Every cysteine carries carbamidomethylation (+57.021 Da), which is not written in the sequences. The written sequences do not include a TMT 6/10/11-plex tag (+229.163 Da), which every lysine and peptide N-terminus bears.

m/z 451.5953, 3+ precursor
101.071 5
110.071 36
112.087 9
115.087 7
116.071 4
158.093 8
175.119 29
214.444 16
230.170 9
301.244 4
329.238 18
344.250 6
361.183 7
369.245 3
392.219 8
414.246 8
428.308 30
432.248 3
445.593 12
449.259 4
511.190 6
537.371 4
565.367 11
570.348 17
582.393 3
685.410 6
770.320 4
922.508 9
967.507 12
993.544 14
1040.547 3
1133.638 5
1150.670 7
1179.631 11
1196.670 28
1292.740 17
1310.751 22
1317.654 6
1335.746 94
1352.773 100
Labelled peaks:
175.119,y1
414.246,y4
570.348,y5
967.507,y9
392.219,b5++
158.093,y1-NH3
922.508,b6-NH3
993.544,b7-NH3
445.593,parent-H2O+++
1352.773,parent
101.071,imm. Q
112.087,imm. R-NH3
230.170,intact tag
Interpretation: RPQGDRAPAR (confidence 0.90)
Modified residues: only the fixed ones
Formula: C53[13C]4H98N21[15N]O16
Monoisotopic mass: 1351.7636 Da
Cleavages seen: 4 of 9
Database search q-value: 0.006
Residues whose order the peaks leave open: P2-D5, A7-A9

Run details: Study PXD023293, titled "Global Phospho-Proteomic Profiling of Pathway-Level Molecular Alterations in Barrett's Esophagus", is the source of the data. The sample is from Homo sapiens. Experimental condition: material: esophageal biopsy; multiplexed: Barrett's esophagus, paired adjacent normal and non-Barrett's control biopsies. Digestion: trypsin. For these measurements the instrument was Q Exactive HF-X. Peaks come from MaxQuant's processed lists, in which most multiply charged fragments are given as 1+.